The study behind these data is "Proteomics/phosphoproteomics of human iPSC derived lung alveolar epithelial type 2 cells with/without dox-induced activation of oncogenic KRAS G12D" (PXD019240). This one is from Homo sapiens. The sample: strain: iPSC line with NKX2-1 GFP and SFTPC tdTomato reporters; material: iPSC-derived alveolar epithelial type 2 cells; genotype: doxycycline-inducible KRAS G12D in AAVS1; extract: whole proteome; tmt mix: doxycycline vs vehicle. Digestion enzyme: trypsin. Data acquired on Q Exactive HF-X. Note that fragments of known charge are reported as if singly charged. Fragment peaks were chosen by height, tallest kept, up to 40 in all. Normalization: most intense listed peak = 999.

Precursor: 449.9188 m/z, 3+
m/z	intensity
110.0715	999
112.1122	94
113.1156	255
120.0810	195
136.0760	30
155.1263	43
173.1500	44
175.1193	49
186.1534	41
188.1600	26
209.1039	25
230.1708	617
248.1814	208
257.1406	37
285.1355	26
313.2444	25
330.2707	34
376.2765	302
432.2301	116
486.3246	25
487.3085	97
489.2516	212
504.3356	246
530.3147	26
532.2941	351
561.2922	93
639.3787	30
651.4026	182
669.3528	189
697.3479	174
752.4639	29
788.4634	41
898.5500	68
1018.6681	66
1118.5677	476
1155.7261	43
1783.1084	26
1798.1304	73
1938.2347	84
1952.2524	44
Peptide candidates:
#1 (+229.16)-SDGAHFQK(+229.16) 0.99
Mods: a TMT 6/10/11-plex tag on the N-terminus and a TMT 6/10/11-plex tag on K8; Formula: C54[13C]8H96N14[15N]2O17; Calculated monoisotopic mass: 1346.7348 Da; Backbone bonds with an ion: 6 of 7; Protein: Intraflagellar transport protein 27 homolog (IFT27, Q9BW83); Protein positions: 27-34; Protein's organism: Homo sapiens; Measured neutral mass: 1346.735 Da; Order taken from the database: S1-D2
Ion assignments:
110.0715	H immonium
120.0810	F immonium
209.1039	AH internal
230.1708	tag ion
257.1406	HF-CO internal
285.1355	HF internal
376.2765	y1
432.2301	b2
486.3246	y2-H2O
487.3085	y2-NH3
489.2516	b3
504.3356	y2
651.4026	y3
669.3528	a5
697.3479	b5
788.4634	y4